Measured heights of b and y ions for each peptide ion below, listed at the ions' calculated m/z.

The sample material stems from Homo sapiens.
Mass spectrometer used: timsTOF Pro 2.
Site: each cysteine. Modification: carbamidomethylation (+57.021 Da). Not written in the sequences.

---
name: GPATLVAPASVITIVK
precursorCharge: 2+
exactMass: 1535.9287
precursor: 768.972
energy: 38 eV
mz_values: [226.1186, 327.1663, 440.2504, 460.3130, 539.3188, 573.3970, 610.3559, 830.5346, 927.5873, 998.6245, 1097.6929, 1210.7770, 1311.8246, 1382.8617]
intensity_values: [40, 84, 33, 76, 99, 61, 40, 33, 100, 66, 67, 30, 39, 17]
ion: ["b(3)", "b(4)", "b(5)", "y(4)", "b(6)", "y(5)", "b(7)", "y(8)", "y(9)", "y(10)", "y(11)", "y(12)", "y(13)", "y(14)"]

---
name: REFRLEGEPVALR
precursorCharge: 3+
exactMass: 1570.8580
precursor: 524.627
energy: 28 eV
mz_values: [359.2401, 589.3205, 684.4039, 702.4045, 741.4254, 870.4680, 888.4686, 983.5520, 1114.5640]
intensity_values: [27, 100, 54, 71, 14, 64, 27, 12, 12]
ion: ["y(3)", "b(4)", "y(6)", "b(5)", "y(7)", "y(8)", "b(7)", "y(9)", "b(9)"]

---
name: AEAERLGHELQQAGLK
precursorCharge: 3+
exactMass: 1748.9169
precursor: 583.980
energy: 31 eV
mz_values: [317.2183, 388.2554, 432.7198, 497.2411, 516.3140, 553.7831, 557.2678, 617.8124, 644.3726, 670.3519, 675.3860, 681.8417, 727.3734, 739.9073, 745.8710, 757.4567, 775.4259, 839.9472, 864.4323, 886.4993, 993.4749, 1023.5582]
intensity_values: [17, 43, 44, 100, 20, 27, 18, 27, 31, 14, 26, 25, 8, 7, 17, 18, 35, 28, 33, 30, 8, 9]
ion: ["y(3)", "y(4)", "b(8)^2+", "b(9)^2+", "y(5)", "b(10)^2+", "b(5)", "b(11)^2+", "y(6)", "b(6)", "y(12)^2+", "b(12)^2+", "b(7)", "y(13)^2+", "b(14)^2+", "y(7)", "y(14)^2+", "y(15)^2+", "b(8)", "y(8)", "b(9)", "y(9)"]

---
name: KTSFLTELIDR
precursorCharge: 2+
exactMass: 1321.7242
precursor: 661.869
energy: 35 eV
mz_values: [516.3140, 577.3344, 645.3566, 746.4043, 859.4883, 1006.5568, 1093.5887, 1194.6365]
intensity_values: [61, 57, 16, 54, 38, 57, 58, 100]
ion: ["y(4)", "b(5)", "y(5)", "y(6)", "y(7)", "y(8)", "y(9)", "y(10)"]

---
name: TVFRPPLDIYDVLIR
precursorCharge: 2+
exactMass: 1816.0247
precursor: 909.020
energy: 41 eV
mz_values: [348.1918, 500.3555, 504.2929, 601.3456, 615.3824, 891.5298, 926.5094, 1006.5568, 1119.6409, 1216.6936, 1313.7463, 1317.6837]
intensity_values: [22, 100, 46, 26, 13, 48, 23, 34, 23, 23, 25, 11]
ion: ["b(3)", "y(4)", "b(4)", "b(5)", "y(5)", "y(7)", "b(8)", "y(8)", "y(9)", "y(10)", "y(11)", "b(11)"]

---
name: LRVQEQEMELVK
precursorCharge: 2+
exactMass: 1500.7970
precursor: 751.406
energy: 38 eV
mz_values: [246.1812, 359.2653, 488.3079, 619.3484, 626.3621, 748.3909, 754.4206, 876.4495, 883.4632, 1014.5037, 1143.5463, 1256.6304, 1355.6987]
intensity_values: [38, 65, 80, 92, 38, 18, 48, 18, 35, 17, 100, 67, 55]
ion: ["y(2)", "y(3)", "y(4)", "y(5)", "b(5)", "y(6)", "b(6)", "y(7)", "b(7)", "b(8)", "b(9)", "b(10)", "b(11)"]